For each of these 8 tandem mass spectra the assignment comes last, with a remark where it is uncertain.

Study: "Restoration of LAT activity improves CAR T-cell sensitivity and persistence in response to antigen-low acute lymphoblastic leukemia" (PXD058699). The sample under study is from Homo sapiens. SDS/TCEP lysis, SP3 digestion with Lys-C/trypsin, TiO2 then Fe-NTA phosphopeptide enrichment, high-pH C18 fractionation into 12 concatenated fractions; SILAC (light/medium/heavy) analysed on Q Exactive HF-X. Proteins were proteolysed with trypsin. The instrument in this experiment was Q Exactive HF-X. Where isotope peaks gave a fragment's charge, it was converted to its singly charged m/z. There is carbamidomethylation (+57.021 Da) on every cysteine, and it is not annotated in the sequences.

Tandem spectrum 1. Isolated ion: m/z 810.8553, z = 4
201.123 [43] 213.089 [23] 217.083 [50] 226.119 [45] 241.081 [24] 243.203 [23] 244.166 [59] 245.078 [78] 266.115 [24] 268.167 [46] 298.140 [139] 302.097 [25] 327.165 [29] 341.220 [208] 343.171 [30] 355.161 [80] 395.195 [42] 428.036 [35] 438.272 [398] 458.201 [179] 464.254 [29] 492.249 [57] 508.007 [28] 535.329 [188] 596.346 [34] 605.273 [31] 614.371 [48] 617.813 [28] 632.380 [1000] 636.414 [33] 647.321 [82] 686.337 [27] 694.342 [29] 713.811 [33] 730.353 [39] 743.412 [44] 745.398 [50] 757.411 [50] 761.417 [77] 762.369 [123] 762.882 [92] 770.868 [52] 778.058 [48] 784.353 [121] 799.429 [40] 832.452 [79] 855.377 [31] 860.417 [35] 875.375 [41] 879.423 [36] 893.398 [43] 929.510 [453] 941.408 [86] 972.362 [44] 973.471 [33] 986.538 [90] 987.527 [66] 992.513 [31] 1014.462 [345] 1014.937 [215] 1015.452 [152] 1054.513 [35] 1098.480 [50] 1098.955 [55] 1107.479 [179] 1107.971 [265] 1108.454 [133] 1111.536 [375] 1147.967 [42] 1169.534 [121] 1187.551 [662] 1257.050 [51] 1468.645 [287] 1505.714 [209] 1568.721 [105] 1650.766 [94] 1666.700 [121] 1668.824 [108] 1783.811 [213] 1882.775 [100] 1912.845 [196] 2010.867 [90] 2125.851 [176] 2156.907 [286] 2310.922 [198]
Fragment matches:
244.166	y2
341.220	y3
438.272	y4
535.329	y5
268.167	y5^2
632.380	y6
761.417	y7
832.452	y8
929.510	y9
986.538	y10
343.171	b3
458.201	b4
605.273	b5
1187.551	b10
2125.851	b18
743.412	y7-H2O
784.353	b7-NH3
1054.513	b9-H2O
1169.534	b10-H2O
1468.645	b13-H3PO4
875.375	b15-NH3^2
1783.811	b16-H3PO4
1912.845	b17-H3PO4
2156.907	b19-H3PO4
1107.479	b20-H3PO4^2
201.123	int. VT
213.089	int. DP
217.083	int. TD
226.119	int. GPA
245.078	int. DE
298.140	int. PAE
302.097	int. ADD
355.161	int. EGPA
395.195	int. PAEP
492.249	int. PAEPP
1107.971	b20-H3PO4^2+i
Potential peptides:
  RADDFPVRDDPS(+79.97)DVTDEDEGPAEPPPPPK | 0.90
  RADDFPVRDDPSDVT(+79.97)DEDEGPAEPPPPPK | 0.10
Positional isomers that this scan does not fully resolve.
Mods: phosphorylation on S12
Calculated mass: 3239.3932 Da
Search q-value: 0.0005
From protein: Rab-like protein 6 (RABL6, Q3YEC7)
Location: 585-613
Residues the ladder does not order: R1-D3, P6-D10, P11-D18, P28-K29

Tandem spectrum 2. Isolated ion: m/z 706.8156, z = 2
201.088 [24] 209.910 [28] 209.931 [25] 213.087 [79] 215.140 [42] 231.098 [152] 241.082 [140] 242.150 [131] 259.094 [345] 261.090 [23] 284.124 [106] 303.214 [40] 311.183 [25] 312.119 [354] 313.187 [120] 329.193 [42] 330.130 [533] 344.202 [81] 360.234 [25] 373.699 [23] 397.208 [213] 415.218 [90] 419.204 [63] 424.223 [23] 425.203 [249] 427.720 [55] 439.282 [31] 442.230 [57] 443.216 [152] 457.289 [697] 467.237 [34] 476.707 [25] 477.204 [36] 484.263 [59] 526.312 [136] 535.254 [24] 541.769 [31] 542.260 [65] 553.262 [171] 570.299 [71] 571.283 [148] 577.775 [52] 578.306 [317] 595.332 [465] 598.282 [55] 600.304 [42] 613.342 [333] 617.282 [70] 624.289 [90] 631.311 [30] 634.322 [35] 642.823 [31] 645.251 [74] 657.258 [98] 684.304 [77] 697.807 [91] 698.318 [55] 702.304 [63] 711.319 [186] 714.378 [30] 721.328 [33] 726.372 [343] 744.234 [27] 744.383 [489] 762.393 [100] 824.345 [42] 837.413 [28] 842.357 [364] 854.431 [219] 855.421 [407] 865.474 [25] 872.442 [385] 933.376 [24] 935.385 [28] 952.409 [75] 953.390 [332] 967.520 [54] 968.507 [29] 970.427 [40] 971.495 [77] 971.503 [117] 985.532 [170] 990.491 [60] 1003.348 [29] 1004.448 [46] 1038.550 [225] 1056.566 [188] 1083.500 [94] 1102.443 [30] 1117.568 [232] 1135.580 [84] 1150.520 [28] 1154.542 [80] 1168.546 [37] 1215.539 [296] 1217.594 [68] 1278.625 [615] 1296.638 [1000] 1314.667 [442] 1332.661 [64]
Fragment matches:
303.214	y2
360.234	y3
457.289	y4
624.289	y5
711.319	y6
842.357	y7
970.427	y8
1083.500	y9
542.260	y9^2
1154.542	y10
577.775	y10^2
259.094	b2
330.130	b3
443.216	b4
571.283	b5
702.304	b6
439.282	y4-H2O
526.312	y5-H3PO4
613.342	y6-H3PO4
744.383	y7-H3PO4
824.345	y7-H2O
872.442	y8-H3PO4
952.409	y8-H2O
953.390	y8-NH3
476.707	y8-H2O^2
477.204	y8-NH3^2
985.532	y9-H3PO4
1056.566	y10-H3PO4
241.082	b2-H2O
312.119	b3-H2O
425.203	b4-H2O
553.262	b5-H2O
684.304	b6-H2O
1168.546	b11-H3PO4
231.098	a2
415.218	a4
697.807	precursor-H2O^2
201.088	int. EA
242.150	int. LQ
311.183	int. PGR
313.187	int. ALQ
442.230	int. EALQ
Potential peptides:
  EEALQMSS(+79.97)PGRK | 0.99
Mods: phosphorylation on S8
Calculated mass: 1411.6167 Da
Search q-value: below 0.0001
From protein: Putative Polycomb group protein ASXL2 (ASXL2, Q76L83)
Location: 433-444
Residues the ladder does not order: R11-K12

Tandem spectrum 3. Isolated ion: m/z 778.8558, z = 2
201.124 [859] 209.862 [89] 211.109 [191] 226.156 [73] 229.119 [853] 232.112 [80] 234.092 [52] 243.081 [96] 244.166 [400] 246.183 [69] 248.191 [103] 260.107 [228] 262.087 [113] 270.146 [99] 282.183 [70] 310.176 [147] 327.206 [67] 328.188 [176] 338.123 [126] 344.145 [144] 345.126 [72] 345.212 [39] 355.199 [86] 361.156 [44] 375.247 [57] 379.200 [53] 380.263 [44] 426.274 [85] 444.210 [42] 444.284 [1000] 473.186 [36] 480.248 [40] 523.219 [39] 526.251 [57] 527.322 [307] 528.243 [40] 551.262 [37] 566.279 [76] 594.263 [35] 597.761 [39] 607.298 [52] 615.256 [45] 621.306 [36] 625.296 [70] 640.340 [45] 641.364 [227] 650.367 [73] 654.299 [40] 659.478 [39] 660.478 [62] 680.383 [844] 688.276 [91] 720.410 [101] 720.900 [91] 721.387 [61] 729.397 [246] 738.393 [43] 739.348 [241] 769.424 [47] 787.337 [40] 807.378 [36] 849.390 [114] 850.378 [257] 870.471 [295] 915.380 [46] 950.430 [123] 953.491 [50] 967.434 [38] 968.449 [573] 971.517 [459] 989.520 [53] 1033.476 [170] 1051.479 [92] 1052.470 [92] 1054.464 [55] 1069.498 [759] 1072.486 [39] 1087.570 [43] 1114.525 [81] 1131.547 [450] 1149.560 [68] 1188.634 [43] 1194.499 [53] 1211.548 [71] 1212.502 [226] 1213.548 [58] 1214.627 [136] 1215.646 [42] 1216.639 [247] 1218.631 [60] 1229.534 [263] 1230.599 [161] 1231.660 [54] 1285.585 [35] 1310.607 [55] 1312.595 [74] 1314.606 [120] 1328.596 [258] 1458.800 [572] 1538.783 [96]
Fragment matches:
246.183	y2
444.284	y4
625.296	y5
739.348	y6
968.449	y8
1069.498	y9
1229.534	y10
1328.596	y11
229.119	b2
328.188	b3
426.274	y4-H2O
527.322	y5-H3PO4
641.364	y6-H3PO4
769.424	y7-H3PO4
849.390	y7-H2O
850.378	y7-NH3
870.471	y8-H3PO4
950.430	y8-H2O
971.517	y9-H3PO4
1051.479	y9-H2O
1052.470	y9-NH3
526.251	y9-H2O^2
1131.547	y10-H3PO4
1212.502	y10-NH3
566.279	y10-H3PO4^2
211.109	b2-H2O
310.176	b3-H2O
1213.548	b11-H3PO4
201.124	a2
232.112	int. VC-CO
234.092	int. CT-CO
260.107	int. VC
262.087	int. CT
361.156	int. VCT
Potential peptides:
  EVVCTTQNT(+79.97)PTVK | 0.98
Mods: phosphorylation on T9
Calculated mass: 1555.6953 Da
From protein: RecQ-like DNA helicase BLM (BLM, P54132)
Location: 117-129
Residues the ladder does not order: E1-V2, T6-Q7, P10-T11, V12-K13

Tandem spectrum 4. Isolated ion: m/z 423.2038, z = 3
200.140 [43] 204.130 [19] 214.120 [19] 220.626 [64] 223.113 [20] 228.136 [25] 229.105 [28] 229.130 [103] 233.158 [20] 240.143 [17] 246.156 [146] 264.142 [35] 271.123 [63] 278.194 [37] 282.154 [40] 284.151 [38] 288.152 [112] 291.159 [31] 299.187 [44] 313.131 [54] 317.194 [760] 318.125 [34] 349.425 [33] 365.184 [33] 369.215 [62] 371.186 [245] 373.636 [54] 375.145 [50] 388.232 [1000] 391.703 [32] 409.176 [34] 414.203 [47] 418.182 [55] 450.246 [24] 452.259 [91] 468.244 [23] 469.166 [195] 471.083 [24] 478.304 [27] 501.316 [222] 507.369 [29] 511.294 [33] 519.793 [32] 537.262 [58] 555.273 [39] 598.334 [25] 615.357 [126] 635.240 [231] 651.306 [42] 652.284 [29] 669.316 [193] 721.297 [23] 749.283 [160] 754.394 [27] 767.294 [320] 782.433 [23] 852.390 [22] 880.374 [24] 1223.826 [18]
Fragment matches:
246.156	y2
317.194	y3
388.232	y4
501.316	y5
615.357	y6
288.152	b2
469.166	b3
767.294	b6
880.374	b7
229.130	y2-NH3
598.334	y6-NH3
519.793	y10-H3PO4^2
271.123	b2-NH3
371.186	b3-H3PO4
468.244	b4-H3PO4
555.273	b5-H3PO4
635.240	b5-H2O
318.125	b5-H2O^2
669.316	b6-H3PO4
749.283	b6-H2O
375.145	b6-H2O^2
391.703	b7-H3PO4^2
200.140	int. NL-CO
214.120	int. AAA
228.136	int. NL
Potential peptides:
  MRT(+79.97)PSNLAAAR | 0.99
Mods: phosphorylation on T3
Calculated mass: 1266.5904 Da
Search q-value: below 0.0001
From protein: Protein polybromo-1 (PBRM1, Q86U86)
Location: 299-309
Residues the ladder does not order: M1-R2, P4-S5, A10-R11

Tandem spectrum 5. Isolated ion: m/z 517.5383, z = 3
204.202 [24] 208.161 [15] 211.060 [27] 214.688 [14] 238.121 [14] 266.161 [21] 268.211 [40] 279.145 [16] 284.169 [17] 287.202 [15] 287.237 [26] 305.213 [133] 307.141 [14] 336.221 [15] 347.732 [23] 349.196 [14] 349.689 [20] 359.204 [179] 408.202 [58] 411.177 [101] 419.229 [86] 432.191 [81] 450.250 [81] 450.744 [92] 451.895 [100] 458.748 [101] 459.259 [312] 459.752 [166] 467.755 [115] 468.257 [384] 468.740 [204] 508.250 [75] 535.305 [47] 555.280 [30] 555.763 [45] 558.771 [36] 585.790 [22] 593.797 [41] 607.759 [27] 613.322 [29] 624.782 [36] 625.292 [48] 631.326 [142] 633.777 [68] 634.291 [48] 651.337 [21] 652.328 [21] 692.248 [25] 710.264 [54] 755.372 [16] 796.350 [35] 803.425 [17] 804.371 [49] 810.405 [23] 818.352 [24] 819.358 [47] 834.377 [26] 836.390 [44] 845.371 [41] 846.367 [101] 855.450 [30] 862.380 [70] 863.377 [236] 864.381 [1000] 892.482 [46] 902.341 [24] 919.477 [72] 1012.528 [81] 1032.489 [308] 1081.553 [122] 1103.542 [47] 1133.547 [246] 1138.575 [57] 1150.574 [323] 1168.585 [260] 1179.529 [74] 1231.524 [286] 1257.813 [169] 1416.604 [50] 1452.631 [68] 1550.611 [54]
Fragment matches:
359.204	y3
796.350	y6
555.763	y9^2
349.689	y6-H3PO4^2
1012.528	y9-H3PO4
1179.529	y10-H3PO4
633.777	y11-H3PO4^2
Potential peptides:
  DASS(+79.97)GKENRS(+79.97)PSR | 0.70
  DAS(+79.97)SGKENRS(+79.97)PSR | 0.15
Positional isomers that this scan does not fully resolve.
From protein: Serine/threonine-protein kinase PRP4 homolog (PRP4K, Q13523)
Location: 332-344

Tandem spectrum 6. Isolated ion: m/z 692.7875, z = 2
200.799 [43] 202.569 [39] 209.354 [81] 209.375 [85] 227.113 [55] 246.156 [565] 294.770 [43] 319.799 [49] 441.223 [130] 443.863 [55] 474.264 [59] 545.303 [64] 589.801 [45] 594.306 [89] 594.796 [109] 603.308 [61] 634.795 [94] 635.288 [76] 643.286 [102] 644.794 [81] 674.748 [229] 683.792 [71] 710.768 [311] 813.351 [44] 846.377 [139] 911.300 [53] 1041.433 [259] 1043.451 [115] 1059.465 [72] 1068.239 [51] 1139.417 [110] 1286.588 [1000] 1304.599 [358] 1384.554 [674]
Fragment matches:
246.156	y2
474.264	y4
846.377	y7
911.300	b7
1139.417	b9
1043.451	y9-H3PO4
227.113	b2-NH3
441.223	b4-H3PO4
1041.433	b9-H3PO4
683.792	precursor-H2O^2
Potential peptides:
  SRS(+79.97)QPCDLDAR | 0.85
Mods: phosphorylation on S3
Calculated mass: 1383.5602 Da
From protein: Protein FAM53C (FAM53C, Q9NYF3)
Location: 271-281
Residues the ladder does not order: S1-Q4, P5-D7, L8-D9, A10-R11

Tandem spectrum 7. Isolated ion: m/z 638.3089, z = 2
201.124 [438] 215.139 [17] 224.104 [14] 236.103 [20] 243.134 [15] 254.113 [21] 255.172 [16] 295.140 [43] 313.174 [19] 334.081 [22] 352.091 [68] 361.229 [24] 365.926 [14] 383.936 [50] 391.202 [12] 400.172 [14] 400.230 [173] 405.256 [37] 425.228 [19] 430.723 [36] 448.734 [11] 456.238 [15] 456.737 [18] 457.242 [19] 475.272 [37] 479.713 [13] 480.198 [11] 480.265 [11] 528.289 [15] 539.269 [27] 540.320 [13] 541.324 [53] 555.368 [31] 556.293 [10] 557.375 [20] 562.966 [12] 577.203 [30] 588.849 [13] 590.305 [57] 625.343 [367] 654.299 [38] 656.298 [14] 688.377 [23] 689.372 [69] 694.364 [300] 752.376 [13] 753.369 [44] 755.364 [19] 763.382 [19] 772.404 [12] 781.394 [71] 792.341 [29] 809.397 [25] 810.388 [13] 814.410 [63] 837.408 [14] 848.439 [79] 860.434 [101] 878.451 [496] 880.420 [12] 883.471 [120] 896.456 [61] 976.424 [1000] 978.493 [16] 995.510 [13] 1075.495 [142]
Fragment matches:
400.230	y3
528.289	y4
625.343	y5
313.174	y5^2
792.341	y6
976.424	y8
1075.495	y9
201.124	b2
694.364	y6-H3PO4
781.394	y7-H3PO4
391.202	y7-H3PO4^2
878.451	y8-H3PO4
479.713	y8-H2O^2
480.198	y8-NH3^2
334.081	int. PSS(+79.97)-H2O
352.091	int. PSS(+79.97)
577.203	int. PSS(+79.97)PQ
Potential peptides:
  SIVPSS(+79.97)PQPQR | 0.99
Mods: phosphorylation on S6
Calculated mass: 1274.6020 Da
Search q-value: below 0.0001
From protein: Stromal interaction molecule 2 (STIM2, Q9P246)
Location: 518-528
Residues the ladder does not order: S1-I2, P4-S5, P9-R11

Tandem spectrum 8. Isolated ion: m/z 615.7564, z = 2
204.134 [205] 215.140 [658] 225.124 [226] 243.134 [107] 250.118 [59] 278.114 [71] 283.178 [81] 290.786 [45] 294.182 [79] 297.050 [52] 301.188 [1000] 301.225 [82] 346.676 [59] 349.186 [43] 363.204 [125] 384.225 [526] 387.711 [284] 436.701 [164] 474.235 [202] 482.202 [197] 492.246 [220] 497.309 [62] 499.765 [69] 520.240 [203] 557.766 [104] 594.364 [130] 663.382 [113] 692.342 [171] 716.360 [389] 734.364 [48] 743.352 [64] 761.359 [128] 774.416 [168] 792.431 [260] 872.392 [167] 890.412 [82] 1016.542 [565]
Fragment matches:
204.134	y2
301.188	y3
482.202	y4
692.342	y6
346.676	y6^2
243.134	b2
283.178	y3-H2O
384.225	y4-H3PO4
497.309	y5-H3PO4
594.364	y6-H3PO4
761.359	y7-H3PO4
890.412	y8-H3PO4
225.124	b2-H2O
215.140	a2
297.050	int. ES(+79.97)
Potential peptides:
  ELES(+79.97)PLT(+79.97)PGK | 0.99
Mods: phosphorylation on S4 and phosphorylation on T7
Calculated mass: 1229.4982 Da
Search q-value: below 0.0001
From protein: Zinc finger protein 609 (ZNF609, O15014)
Location: 740-749
Residues the ladder does not order: E1-L2, E3-S4, P5-L6, G9-K10